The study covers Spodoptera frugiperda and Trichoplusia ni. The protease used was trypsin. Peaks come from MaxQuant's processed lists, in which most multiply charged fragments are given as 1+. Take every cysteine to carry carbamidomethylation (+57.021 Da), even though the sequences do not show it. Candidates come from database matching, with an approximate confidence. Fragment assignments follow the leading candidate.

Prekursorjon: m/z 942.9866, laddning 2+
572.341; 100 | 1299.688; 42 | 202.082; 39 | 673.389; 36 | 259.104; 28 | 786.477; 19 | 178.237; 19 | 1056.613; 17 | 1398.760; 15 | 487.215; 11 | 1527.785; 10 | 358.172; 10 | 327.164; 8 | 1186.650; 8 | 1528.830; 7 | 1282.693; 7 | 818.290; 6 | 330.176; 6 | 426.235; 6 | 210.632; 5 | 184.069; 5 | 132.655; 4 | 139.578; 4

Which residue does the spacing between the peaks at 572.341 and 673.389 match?
The gap equals 101.048 and corresponds to threonine (T), which has a residue mass of 101.048.

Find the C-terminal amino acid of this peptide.
Lysine, written K.

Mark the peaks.
184.069 = b2-H2O | 202.082 = b2 | 259.104 = b3 | 327.164 = internal-PTQ | 330.176 = a4 | 358.172 = b4 | 426.235 = internal-PTQV | 487.215 = b5 | 572.341 = y5 | 673.389 = y6 | 786.477 = y7 | 1056.613 = y10 | 1299.688 = y12 | 1398.760 = y13

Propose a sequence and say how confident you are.
1. NSGVEVNEGNVLTPTQVK, 99%